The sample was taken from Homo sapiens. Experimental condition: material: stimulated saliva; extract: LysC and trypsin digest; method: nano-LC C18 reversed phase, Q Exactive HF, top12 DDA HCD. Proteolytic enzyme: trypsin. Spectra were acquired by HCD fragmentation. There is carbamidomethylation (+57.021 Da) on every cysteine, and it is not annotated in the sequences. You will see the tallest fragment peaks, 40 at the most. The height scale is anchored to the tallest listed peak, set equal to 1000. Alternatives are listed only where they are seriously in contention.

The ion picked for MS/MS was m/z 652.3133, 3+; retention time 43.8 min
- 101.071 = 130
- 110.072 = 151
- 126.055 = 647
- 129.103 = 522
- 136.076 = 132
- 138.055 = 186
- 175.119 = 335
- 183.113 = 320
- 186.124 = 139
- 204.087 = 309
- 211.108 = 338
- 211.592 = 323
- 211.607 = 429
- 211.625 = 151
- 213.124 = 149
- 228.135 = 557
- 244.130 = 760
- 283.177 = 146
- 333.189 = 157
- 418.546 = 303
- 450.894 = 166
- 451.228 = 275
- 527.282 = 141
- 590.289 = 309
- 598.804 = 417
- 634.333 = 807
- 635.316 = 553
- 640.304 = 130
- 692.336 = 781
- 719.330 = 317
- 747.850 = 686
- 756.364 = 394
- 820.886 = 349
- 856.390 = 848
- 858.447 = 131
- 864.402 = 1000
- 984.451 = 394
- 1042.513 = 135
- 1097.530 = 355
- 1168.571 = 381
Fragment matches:
m/z 175.12: y1 +R
m/z 333.19: y3 +TG
m/z 590.29: y5 +QE
m/z 719.33: y6 +Q[Deamidated]
m/z 856.39: y7 +H
m/z 984.45: y8 +Q
m/z 1097.53: y9 +L
m/z 1168.57: y10 +A
m/z 692.34: y12++ +SQ
m/z 756.36: y13++ +Q
m/z 820.89: y14++ +E
m/z 864.40: y15++ +S
m/z 228.14: b2 +LN
m/z 640.30: y11-NH3++
m/z 747.85: y13-NH3++
m/z 211.11: b2-NH3
m/z 101.07: immonium Q
m/z 110.07: immonium H
First choice: LNSEQSQALQHQ[Deamidated]QETGR (strong)
Elemental formula: C78H127N27O32
Calculated mass: 1953.9140 Da
Precursor error: +2.1 ppm
Backbone bonds with an ion: 12 of 16
Protein match: Envoplakin (EVPL, Q92817)
Measured neutral mass: 1953.918 Da
Order taken from the database: L1-N2, S6-Q7, Q13-E14, T15-G16